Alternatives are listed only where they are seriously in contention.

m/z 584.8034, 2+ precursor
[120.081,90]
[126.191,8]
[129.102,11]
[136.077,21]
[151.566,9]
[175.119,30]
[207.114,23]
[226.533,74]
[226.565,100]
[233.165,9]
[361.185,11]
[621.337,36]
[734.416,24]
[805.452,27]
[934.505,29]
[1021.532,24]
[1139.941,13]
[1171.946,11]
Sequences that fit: {"FSEALFIADR": 0.99}
Intensity explained: 53%
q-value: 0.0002
Protein match: Pre-mRNA-processing protein 45 (FOMPIDRAFT_1042245, S8E6J4)
Precursor neutral mass: 1167.592 Da
Stretches of unproven order: F6-I7, A8-D9
Ion assignments:
* 120.081 = imm F
* 175.119 = y1
* 207.114 = a2
* 361.185 = y3
* 621.337 = y5
* 734.416 = y6
* 805.452 = y7
* 934.505 = y8
* 1021.532 = y9

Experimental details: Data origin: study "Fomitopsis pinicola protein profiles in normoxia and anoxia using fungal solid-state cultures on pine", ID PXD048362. Sample: Fomitopsis pinicola. Enzyme used for proteolysis: trypsin. Spectra were acquired on Orbitrap Exploris 480.